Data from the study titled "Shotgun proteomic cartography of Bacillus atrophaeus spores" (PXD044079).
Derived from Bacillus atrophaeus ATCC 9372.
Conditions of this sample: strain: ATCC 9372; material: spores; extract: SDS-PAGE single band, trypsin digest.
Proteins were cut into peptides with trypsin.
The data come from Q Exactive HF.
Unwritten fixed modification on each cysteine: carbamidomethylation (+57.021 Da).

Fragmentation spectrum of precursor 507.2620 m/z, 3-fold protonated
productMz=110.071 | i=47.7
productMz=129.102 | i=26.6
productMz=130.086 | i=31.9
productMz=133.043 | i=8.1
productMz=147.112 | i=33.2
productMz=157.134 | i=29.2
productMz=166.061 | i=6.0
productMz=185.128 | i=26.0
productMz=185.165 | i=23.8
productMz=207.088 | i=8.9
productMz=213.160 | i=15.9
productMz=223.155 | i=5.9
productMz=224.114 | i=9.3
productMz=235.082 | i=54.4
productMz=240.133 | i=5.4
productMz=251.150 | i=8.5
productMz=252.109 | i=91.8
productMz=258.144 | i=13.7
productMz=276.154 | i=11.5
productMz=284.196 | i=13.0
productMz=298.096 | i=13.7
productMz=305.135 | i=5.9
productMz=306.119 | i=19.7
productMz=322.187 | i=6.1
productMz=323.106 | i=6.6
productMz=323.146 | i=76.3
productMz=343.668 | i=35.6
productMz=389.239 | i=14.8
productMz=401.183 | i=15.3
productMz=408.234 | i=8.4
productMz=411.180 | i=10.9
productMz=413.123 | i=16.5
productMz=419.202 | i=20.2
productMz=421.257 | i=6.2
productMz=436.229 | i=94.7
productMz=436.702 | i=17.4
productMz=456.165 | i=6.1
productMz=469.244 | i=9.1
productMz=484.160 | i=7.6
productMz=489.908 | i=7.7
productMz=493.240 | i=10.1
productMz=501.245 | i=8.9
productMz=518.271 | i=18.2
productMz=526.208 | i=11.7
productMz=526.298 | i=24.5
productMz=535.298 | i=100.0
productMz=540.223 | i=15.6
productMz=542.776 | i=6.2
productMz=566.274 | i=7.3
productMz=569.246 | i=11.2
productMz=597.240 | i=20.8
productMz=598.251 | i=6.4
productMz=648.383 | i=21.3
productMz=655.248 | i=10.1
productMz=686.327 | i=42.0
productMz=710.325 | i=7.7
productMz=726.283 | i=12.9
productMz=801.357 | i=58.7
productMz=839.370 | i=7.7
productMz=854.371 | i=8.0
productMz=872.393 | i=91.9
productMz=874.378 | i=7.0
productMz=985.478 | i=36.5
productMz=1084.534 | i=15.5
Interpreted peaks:
- 147.112: y1
- 276.154: y2
- 389.239: y3
- 526.298: y4
- 686.327: y5
- 343.668: y5 2+
- 801.357: y6
- 401.183: y6 2+
- 872.393: y7
- 436.702: y7 2+
- 985.478: y8
- 493.240: y8 2+
- 1084.534: y9
- 542.776: y9 2+
- 469.244: y12 3+
- 252.109: b2
- 323.146: b3
- 436.229: b4
- 535.298: b5
- 648.383: b6
- 566.274: b10 2+
- 129.102: y1-H2O
- 130.086: y1-NH3
- 258.144: y2-H2O
- 854.371: y7-H2O
- 235.082: b2-NH3
- 305.135: b3-H2O
- 306.119: b3-NH3
- 419.202: b4-NH3
- 518.271: b5-NH3
- 224.114: a2
- 408.234: a4
- 157.134: internal-AI-CO
- 185.128: internal-AI
- 185.165: internal-IV-CO
- 213.160: internal-IV
- 223.155: internal-HL-CO
- 251.150: internal-HL
- 284.196: internal-AIV
- 298.096: internal-CH
- 322.187: internal-HAI
- 411.180: internal-CHL
- 413.123: internal-DCH
- 421.257: internal-HAIV
- 484.160: internal-ADCH
- 526.208: internal-DCHL
- 540.223: internal-CHLE
- 110.071: imm. H
- 133.043: imm. C(cam)
Possible identities:
* NHAIVLADCHLEK - firm, 99%
Modified residues: only the fixed ones
Formula: C65H106N20O20S
Intensity explained: 91%
Bonds covered: 12 of 12
Measured neutral mass: 1518.764 Da